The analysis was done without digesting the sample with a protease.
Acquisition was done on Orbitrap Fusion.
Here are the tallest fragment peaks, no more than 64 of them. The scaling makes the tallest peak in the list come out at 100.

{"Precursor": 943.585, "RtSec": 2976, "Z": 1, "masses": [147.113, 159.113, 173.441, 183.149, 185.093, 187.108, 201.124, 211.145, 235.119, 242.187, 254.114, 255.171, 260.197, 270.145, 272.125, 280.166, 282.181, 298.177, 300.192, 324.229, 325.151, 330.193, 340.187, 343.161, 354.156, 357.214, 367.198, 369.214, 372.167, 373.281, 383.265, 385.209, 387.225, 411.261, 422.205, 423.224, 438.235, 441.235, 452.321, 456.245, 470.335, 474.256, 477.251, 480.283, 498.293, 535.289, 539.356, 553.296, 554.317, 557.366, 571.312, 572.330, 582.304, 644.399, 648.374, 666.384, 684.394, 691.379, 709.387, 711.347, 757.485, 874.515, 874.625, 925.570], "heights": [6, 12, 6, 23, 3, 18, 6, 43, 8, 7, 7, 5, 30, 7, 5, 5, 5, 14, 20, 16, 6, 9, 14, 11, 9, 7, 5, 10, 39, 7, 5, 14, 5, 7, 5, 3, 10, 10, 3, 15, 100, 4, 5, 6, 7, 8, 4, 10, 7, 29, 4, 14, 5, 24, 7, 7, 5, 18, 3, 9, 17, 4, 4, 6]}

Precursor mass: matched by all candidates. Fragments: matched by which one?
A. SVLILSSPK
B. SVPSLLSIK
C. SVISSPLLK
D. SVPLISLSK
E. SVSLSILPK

C
Ion types: b and y; matched: 5 for A, 5 for B, 13 for C, 3 for D and 7 for E.

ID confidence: very strong, 99%
Assignments: 147.113 = y1, 260.197 = y2, 373.281 = y3, 470.335 = y4, 557.366 = y5, 644.399 = y6, 757.485 = y7, 187.108 = b2, 300.192 = b3, 387.225 = b4, 474.256 = b5, 571.312 = b6, 684.394 = b7, 242.187 = y2-H2O, 452.321 = y4-H2O, 539.356 = y5-H2O, 369.214 = b4-H2O, 456.245 = b5-H2O, 553.296 = b6-H2O, 666.384 = b7-H2O, 159.113 = a2, 925.570 = prec-H2O, 183.149 = internal PL-CO, 185.093 = internal SP, 201.124 = internal IS, 211.145 = internal PL, 254.114 = internal SSP-H2O, 272.125 = internal SSP, 280.166 = internal SPL-H2O, 298.177 = internal SPL, 324.229 = internal PLL, 385.209 = internal ISSP, 411.261 = internal SPLL